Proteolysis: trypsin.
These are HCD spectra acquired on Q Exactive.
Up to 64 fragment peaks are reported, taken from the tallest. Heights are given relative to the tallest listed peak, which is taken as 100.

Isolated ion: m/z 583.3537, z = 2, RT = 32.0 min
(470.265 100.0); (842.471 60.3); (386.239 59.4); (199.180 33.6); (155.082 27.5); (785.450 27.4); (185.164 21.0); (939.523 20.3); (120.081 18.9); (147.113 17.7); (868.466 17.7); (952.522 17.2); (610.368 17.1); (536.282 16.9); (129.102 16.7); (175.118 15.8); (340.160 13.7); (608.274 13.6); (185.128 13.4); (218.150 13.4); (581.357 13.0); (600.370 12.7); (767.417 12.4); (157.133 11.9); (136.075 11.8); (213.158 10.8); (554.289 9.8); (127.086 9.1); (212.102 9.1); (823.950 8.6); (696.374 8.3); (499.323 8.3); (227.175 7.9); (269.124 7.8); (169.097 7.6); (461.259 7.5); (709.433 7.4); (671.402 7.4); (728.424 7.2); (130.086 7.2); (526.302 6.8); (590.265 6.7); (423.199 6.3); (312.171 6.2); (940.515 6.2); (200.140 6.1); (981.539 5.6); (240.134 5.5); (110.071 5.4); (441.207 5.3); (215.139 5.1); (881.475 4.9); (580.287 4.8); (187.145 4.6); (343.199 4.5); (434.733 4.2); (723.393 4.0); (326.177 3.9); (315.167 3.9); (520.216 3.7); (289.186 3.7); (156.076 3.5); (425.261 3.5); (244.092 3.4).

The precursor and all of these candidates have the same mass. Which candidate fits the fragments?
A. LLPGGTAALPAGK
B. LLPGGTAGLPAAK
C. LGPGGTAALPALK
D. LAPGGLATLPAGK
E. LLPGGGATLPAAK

E - LLPGGGATLPAAK. b and y ions matched to peaks: 7 for A, 11 for B, 2 for C, 2 for D and 13 for E.

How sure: 99%
Ion assignments:
internal PG-28 127.086
y1-18 129.102
y1-17 130.086
y1 147.113
internal PG 155.082
internal PA 169.097
internal TL-28 187.145
a2 199.180
y2-18 200.140
internal PGG 212.102
internal TL 215.139
y2 218.150
b2 227.175
internal PAA 240.134
internal PGGG 269.124
y3 289.186
internal PGGGA 340.160
internal GATL 343.199
y4 386.239
internal PGGGAT 441.207
y11-18^2 461.259
y11^2 470.265
y5 499.323
y6 600.370
y7 671.402
y8 728.424
y9 785.450
y10 842.471
y11 939.523